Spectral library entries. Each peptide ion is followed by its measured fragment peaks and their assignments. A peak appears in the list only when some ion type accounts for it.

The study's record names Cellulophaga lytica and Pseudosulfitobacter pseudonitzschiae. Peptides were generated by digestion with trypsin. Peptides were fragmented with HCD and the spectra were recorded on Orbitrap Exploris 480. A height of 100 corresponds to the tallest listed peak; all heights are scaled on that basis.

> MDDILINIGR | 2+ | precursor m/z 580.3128
104.05 | 34 "immonium M"
175.12 | 10 "y1"
219.08 | 7 "a2"
247.08 | 14 "b2"
344.15 | 9 "internal-DDI"
362.10 | 66 "b3"
447.19 | 23 "a4"
459.27 | 37 "y4"
475.18 | 12 "b4"
572.35 | 68 "y5"
685.44 | 100 "y6"
798.53 | 20 "y7"
913.55 | 38 "y8"
1028.57 | 34 "y9"
Confidence: firm

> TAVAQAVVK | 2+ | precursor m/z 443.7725
101.07 | 27 "immonium Q"
129.10 | 74 "y1-H2O"
130.09 | 26 "y1-NH3"
145.10 | 100 "a2"
147.11 | 57 "y1"
173.09 | 74 "b2"
244.17 | 17 "a3"
246.18 | 12 "y2"
271.14 | 12 "internal-AQA"
299.17 | 11 "internal-VAQ"
370.21 | 27 "internal-AVAQ"
416.28 | 11 "y4"
434.77 | 10 "parent-H2O^2"
544.34 | 21 "y5"
615.38 | 97 "y6"
714.45 | 93 "y7"
785.49 | 17 "y8"
Confidence: firm

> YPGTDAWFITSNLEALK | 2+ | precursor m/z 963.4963
120.08 | 28 "immonium F"
129.10 | 100 "y1-H2O"
136.08 | 16 "immonium Y"
147.11 | 18 "y1"
233.13 | 16 "a2"
260.20 | 50 "y2"
331.23 | 18 "y3"
371.16 | 28 "internal-PGTD"
442.19 | 12 "internal-PGTDA"
460.28 | 10 "y4"
534.22 | 16 "b5"
628.27 | 11 "internal-PGTDAW"
687.40 | 10 "y6"
763.34 | 16 "a7"
774.44 | 14 "y7"
791.34 | 16 "b7"
875.48 | 39 "y8"
881.96 | 36 "y16^2"
882.45 | 42 "y16^2+i"
954.98 | 13 "parent-NH3^2"
988.57 | 34 "y9"
1051.49 | 14 "b9"
1135.64 | 57 "y10"
1392.76 | 13 "y12"
Confidence: good

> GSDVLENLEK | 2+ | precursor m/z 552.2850
102.06 | 7 "immonium E"
117.07 | 10 "a2"
127.05 | 10 "b2-H2O"
129.10 | 52 "y1-H2O"
130.09 | 10 "y1-NH3"
145.06 | 10 "b2"
147.11 | 18 "y1"
242.08 | 37 "b3-H2O"
258.15 | 5 "y2-H2O"
260.09 | 34 "b3"
276.16 | 6 "y2"
302.13 | 5 "internal-SDV"
331.16 | 18 "a4"
357.18 | 12 "internal-LEN"
359.16 | 11 "b4"
389.24 | 8 "y3"
470.26 | 5 "internal-LENL"
503.28 | 20 "y4"
543.28 | 9 "parent-H2O^2"
543.77 | 5 "parent-NH3^2"
614.31 | 9 "y5-H2O"
632.33 | 49 "y5"
745.41 | 100 "y6"
844.48 | 28 "y7"
959.50 | 22 "y8"
Confidence: firm

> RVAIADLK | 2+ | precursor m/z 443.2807
101.11 | 1 "immonium K"
129.10 | 24 "y1-H2O"
130.09 | 11 "y1-NH3"
147.11 | 23 "y1"
157.13 | 3 "internal-AI-CO"
185.13 | 1 "internal-AI"
242.19 | 3 "y2-H2O"
260.20 | 32 "y2"
327.21 | 2 "b3"
412.30 | 1 "a4"
434.27 | 2 "parent-H2O^2"
434.77 | 2 "parent-NH3^2"
440.30 | 3 "b4"
446.26 | 1 "y4"
511.34 | 5 "b5"
609.34 | 6 "b6-NH3"
626.36 | 100 "b6"
711.45 | 2 "a7"
729.45 | 1 "y7"
739.45 | 12 "b7"
Confidence: firm

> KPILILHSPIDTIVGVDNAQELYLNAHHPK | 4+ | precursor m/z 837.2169
110.07 | 19 "immonium H"
129.10 | 33 "y1-H2O"
244.17 | 24 "y2"
326.17 | 9 "internal-PID"
329.15 | 11 "internal-VDN"
381.22 | 19 "y3"
451.80 | 17 "b8^2"
556.86 | 15 "b10^2"
565.41 | 9 "b5"
614.37 | 24 "b11^2"
655.90 | 67 "b12-H2O^2"
664.90 | 58 "b12^2"
678.49 | 12 "b6"
703.36 | 23 "y6"
712.44 | 25 "b13-H2O^2"
721.44 | 32 "b13^2"
767.89 | 17 "y13^2"
770.98 | 22 "b14^2"
799.50 | 12 "b15^2"
815.55 | 11 "b7"
816.44 | 25 "y7"
825.41 | 19 "y14^2"
832.95 | 16 "parent-NH3^4"
874.94 | 13 "y15^2"
894.94 | 12 "y16-NH3^2"
902.59 | 24 "b8"
903.44 | 82 "y16^2"
944.47 | 12 "y17-NH3^2"
952.99 | 100 "y17^2"
979.51 | 33 "y8"
1009.53 | 12 "y18^2"
1060.05 | 13 "y19^2"
1092.59 | 17 "y9"
1117.57 | 20 "y20^2"
1221.65 | 17 "y10"
1222.63 | 21 "y22^2"
Confidence: firm